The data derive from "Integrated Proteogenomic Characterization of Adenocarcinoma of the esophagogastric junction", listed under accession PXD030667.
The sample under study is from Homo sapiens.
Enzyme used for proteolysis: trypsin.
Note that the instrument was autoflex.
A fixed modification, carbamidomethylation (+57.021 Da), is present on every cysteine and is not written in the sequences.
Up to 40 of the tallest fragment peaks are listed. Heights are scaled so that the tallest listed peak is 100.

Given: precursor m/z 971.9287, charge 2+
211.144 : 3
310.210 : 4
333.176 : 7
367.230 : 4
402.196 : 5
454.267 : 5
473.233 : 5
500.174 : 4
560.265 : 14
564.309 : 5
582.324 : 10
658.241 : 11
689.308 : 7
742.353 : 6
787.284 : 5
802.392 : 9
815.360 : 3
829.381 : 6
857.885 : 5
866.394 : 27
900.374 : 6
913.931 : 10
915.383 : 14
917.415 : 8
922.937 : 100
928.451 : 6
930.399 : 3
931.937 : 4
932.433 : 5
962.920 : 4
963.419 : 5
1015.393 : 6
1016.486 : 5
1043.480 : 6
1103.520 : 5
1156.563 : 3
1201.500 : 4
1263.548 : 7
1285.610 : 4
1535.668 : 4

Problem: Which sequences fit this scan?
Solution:
- LPVGSQCSVDLESAS[+79.9663]GEK (prob. 99%)

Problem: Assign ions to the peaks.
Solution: 922.937 [precursor-98^2], 866.394 [y17-98^2], 915.383 [y17^2], 560.265 [y6-98], 658.241 [y6], 582.324 [b6], 802.392 [y8-98], 917.415 [y9-98], 333.176 [y3], 689.308 [y7-98], 1263.548 [y12-98], 742.353 [b7], 900.374 [y8], 1015.393 [y9], 928.451 [b9], 1043.480 [b10], 829.381 [b8], 473.233 [y5-98], 787.284 [y7], 1103.520 [y11-98], 564.309 [b6-18], 454.267 [b5], 963.419 [precursor-17^2], 1016.486 [y10-98], 402.196 [y4-98], 500.174 [y4], 310.210 [b3], 367.230 [b4], 962.920 [precursor-18^2], 1201.500 [y11], 1535.668 [y15-98], 1285.610 [b12], 1156.563 [b11], 211.144 [b2]

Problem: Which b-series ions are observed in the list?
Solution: b2, b3, b4, b5, b6, b7, b8, b9, b10, b11 and b12.